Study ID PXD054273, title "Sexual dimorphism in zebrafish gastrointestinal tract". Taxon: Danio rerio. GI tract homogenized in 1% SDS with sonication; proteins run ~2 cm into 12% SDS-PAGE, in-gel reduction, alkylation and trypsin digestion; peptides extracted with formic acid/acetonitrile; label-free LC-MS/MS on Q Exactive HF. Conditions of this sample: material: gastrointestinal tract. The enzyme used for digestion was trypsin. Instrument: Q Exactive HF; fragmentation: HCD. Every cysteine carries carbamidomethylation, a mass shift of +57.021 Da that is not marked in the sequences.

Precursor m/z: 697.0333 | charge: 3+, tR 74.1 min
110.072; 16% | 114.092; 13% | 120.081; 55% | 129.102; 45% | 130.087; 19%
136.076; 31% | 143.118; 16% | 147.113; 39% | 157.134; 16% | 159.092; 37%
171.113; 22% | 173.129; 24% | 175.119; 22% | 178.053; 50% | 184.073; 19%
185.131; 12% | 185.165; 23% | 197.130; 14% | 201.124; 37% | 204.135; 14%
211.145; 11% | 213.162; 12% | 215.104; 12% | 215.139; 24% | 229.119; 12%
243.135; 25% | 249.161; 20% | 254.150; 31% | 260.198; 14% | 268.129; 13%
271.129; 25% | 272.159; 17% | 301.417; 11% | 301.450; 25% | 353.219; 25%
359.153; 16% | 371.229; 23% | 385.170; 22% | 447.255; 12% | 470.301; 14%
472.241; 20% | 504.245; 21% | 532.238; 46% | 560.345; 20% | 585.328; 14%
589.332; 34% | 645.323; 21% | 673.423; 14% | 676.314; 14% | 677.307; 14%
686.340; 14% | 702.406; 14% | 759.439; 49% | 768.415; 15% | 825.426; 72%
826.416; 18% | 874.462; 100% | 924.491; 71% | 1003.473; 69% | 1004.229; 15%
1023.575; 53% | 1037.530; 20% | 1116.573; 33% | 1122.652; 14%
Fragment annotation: 147.113 = y1, 260.198 = y2, 589.332 = y5, 702.406 = y6, 759.439 = y7, 874.462 = y8, 271.129 = b2, 385.170 = b3, 532.238 = b4, 645.323 = b5, 1003.473 = b8, 1116.573 = b9, 129.102 = y1-H2O, 130.087 = y1-NH3, 114.092 = a1, 243.135 = a2, 504.245 = a4, 472.241 = IKDD internal, 120.081 = Imm-F
Candidate: (+27.99)-IENFIKDDLVDGLNQSIK
Posterior probability: 90%
Formula: C92H149N23O32; Monoisotopic mass: 2088.0739 Da; Precursor mass error: +2.0 ppm; Cleavages seen: 12 of 17; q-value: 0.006; Protein match: Tetraspanin (zgc:64051, Q7T376); Protein positions: 107-124; Taxon: Danio rerio; Order not shown by the fragments: I1-E2, K6-D8, N14-S16